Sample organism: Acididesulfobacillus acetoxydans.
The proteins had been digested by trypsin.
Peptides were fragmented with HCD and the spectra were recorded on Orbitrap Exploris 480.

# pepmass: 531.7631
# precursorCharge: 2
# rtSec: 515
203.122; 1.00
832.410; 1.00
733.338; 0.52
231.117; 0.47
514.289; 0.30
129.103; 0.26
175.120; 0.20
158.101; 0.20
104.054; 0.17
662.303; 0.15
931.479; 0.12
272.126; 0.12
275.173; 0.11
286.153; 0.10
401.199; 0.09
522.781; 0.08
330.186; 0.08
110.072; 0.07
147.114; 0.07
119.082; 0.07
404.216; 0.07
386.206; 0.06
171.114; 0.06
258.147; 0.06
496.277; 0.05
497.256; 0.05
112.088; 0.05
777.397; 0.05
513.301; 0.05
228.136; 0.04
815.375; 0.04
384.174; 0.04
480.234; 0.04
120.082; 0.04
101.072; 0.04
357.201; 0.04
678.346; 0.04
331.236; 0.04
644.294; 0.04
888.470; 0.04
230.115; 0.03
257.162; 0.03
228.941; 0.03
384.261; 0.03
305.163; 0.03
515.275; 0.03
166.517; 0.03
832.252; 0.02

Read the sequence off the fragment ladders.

Precursor neutral mass is 1061.512 Da (m/z 531.7631, charge state 2+).

y ladder as read from the C-terminus, with water plus a proton (19.018) as the base:
y1 147.114: +128.096 = K
y2 275.173: +128.059 = Q
y3 404.216: +129.043 = E
y5 662.303: +258.087 = perhaps E + E
y6 733.338: +71.035 = A
y7 832.410: +99.072 = V
y8 931.479: +99.069 = V
From: last y ion; to: whole peptide (MH+); difference: 131.04 = M

b series | from N-terminus | start H+ (1.007):
b2 231.117: +230.110 = perhaps E + T, or M + V (order unknown)
b3 330.186: +99.069 = V

From these steps alone: MVVA{258.087}EQK.

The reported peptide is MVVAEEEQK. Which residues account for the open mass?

258.087: EE, 258.085 by calculation
Calculated mass 1061.506 Da; observed 1061.512 Da.

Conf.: very high, 99%
Identified fragments:
mz,ion
147.114,y1
275.173,y2
404.216,y3
662.303,y5
733.338,y6
832.410,y7
931.479,y8
231.117,b2
330.186,b3
129.103,y1-H2O
257.162,y2-H2O
258.147,y2-NH3
386.206,y3-H2O
644.294,y5-H2O
815.375,y7-NH3
203.122,a2
171.114,VA internal
101.072,immonium Q
104.054,immonium M